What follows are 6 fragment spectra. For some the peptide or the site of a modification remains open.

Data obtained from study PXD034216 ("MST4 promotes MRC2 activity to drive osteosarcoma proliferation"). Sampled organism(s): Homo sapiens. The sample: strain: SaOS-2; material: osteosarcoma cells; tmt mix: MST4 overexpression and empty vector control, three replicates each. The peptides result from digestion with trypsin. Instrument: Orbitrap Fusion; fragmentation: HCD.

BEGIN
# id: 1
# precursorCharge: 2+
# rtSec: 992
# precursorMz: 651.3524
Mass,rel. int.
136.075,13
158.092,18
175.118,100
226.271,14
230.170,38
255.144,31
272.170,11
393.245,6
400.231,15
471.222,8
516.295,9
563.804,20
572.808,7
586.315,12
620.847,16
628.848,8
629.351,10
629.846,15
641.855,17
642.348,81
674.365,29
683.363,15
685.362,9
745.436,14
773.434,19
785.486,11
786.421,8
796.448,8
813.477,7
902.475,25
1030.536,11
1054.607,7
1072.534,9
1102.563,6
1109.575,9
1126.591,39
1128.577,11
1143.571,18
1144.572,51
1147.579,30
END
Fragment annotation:
158.092	y1-NH3
175.118	y1
230.170	whole tag
255.144	y2-NH3
272.170	y2
400.231	y3
516.295	b3
642.348	precursor-H2O(2+)
674.365	b5
685.362	y6
745.436	a6
773.434	b6
902.475	b7
1030.536	b8
1109.575	b9-H2O
Matches:
  [TMT6plex]-GTQTGVEQPR [secure, 99%]
Formula: C51[13C]4H93N16[15N]O19
Precursor mass error: -2.7 ppm
Explained intensity: 53%
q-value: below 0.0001
Protein's organism: Homo sapiens

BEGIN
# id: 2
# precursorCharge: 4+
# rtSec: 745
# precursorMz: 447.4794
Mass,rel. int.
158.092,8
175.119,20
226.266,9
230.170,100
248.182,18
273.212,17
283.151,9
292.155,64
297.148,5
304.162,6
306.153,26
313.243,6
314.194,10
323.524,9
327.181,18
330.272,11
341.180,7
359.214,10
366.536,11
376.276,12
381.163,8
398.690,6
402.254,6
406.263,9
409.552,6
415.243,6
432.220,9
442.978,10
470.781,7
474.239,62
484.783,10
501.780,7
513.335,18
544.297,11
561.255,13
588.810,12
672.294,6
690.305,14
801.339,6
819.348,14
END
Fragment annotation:
158.092	y1-NH3
175.119	y1
230.170	whole tag
297.148	b3-H2O(2+)
304.162	y2
306.153	b3(2+)
323.524	b4(3+)
359.214	b1
366.536	b5(3+)
409.552	b6(3+)
432.220	y3
442.978	precursor-H2O(4+)
474.239	b2
484.783	b4(2+)
588.810	y7(2+)
672.294	y5-H2O
690.305	y5
801.339	y6-H2O
819.348	y6
Matches:
  [TMT6plex]-EDHK[TMT6plex]EEEQER [secure, 99%]
Formula: C68[13C]8H121N19[15N]2O28
Precursor mass error: -0.8 ppm
Explained intensity: 56%
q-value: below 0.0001
Protein's organism: Homo sapiens

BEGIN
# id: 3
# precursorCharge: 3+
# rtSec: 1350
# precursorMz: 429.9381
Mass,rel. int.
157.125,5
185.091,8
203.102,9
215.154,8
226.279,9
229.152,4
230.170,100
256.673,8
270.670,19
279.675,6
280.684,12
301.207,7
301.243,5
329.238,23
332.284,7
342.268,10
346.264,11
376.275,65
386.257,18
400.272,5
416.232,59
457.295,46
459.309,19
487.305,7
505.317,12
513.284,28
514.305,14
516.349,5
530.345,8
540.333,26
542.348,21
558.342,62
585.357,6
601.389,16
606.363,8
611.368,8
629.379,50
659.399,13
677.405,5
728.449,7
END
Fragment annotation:
230.170	whole tag
280.684	y3(2+)
376.275	y1
457.295	b2
530.345	a3
540.333	b3-H2O
542.348	y3-H2O
558.342	b3
728.449	b5
Matches:
  [TMT6plex]-LNTVASPK[TMT6plex] [favoured, 80%]
  [TMT6plex]-LNTAVSPK[TMT6plex] [outside chance, 15%]
Two adjacent residues could be the other way round.

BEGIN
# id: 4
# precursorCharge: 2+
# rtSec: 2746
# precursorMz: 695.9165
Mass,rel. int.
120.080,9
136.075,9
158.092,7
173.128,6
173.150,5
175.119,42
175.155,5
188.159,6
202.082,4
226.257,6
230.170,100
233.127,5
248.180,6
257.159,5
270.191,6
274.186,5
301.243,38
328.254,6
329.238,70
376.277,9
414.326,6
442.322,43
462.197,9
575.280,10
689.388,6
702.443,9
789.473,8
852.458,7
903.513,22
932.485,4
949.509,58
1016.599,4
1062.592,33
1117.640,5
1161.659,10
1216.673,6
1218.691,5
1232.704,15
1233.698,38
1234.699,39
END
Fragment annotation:
136.075	Y immonium
158.092	y1-NH3
175.119	y1
202.082	internal SN
230.170	whole tag
257.159	y2-NH3
274.186	y2
301.243	a1
329.238	b1
414.326	a2
442.322	b2
462.197	internal PYSN
575.280	internal PYSNI
689.388	y6
702.443	b4
789.473	b5
852.458	y7
903.513	b6
932.485	y8-NH3
949.509	y8
1016.599	b7
1062.592	y9
1117.640	b8
Matches:
  [TMT6plex]-VLPYSNITVR [secure, 99%]
Formula: C61[13C]4H108N15[15N]O17
Precursor mass error: +0.1 ppm
Explained intensity: 74%
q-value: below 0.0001
Protein's organism: Homo sapiens

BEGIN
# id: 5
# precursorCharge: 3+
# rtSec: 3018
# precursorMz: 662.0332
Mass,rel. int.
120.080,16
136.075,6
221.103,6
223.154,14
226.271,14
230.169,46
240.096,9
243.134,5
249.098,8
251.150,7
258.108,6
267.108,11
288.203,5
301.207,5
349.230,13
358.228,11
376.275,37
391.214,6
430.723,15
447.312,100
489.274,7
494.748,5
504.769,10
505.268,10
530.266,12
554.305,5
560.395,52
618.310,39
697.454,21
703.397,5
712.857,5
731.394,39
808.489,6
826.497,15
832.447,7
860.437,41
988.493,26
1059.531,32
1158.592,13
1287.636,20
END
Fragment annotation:
223.154	internal HI-CO
230.169	whole tag
240.096	internal EQ-H2O
243.134	internal EL
249.098	internal EH-H2O
251.150	internal HI
258.108	internal EQ
267.108	internal EH
349.230	y4(2+)
358.228	b1
376.275	y1
447.312	y2
560.395	y3
618.310	b3
697.454	y4
703.397	a4
712.857	b10(2+)
731.394	b4
808.489	y5-H2O
826.497	y5
832.447	a5
860.437	b5
988.493	b6
1059.531	b7
1158.592	b8
1287.636	b9
Matches:
  [TMT6plex]-QMELEQAVEHIAK[TMT6plex] [secure, 99%]
Formula: C81[13C]8H148N20[15N]2O26S
Precursor mass error: -4.4 ppm
Explained intensity: 83%
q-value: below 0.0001
Protein's organism: Homo sapiens

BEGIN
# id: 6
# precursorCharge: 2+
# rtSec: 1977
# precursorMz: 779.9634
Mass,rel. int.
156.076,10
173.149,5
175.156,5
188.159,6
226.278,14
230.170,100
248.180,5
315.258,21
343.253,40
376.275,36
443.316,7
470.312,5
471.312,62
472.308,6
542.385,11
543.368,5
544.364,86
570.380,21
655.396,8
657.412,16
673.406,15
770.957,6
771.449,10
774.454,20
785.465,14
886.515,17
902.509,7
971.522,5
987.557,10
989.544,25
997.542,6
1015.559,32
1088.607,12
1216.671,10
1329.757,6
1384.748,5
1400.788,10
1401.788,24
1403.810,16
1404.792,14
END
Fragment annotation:
230.170	whole tag
315.258	a1
343.253	b1
376.275	y1
443.316	a2
471.312	b2
542.385	a3
544.364	y3
570.380	b3
655.396	y4-H2O
657.412	b4
673.406	y4
770.957	precursor-H2O(2+)
771.449	precursor-NH3(2+)
774.454	y5
785.465	b5
886.515	b6
902.509	y6
989.544	y7
997.542	b7-H2O
1015.559	b7
1088.607	y8
1216.671	y9
Matches:
  [TMT6plex]-LQVSQTEPAK[TMT6plex] [secure, 99%]
Formula: C63[13C]8H121N15[15N]2O21
Precursor mass error: -0.6 ppm
Explained intensity: 79%
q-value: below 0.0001
Protein's organism: Homo sapiens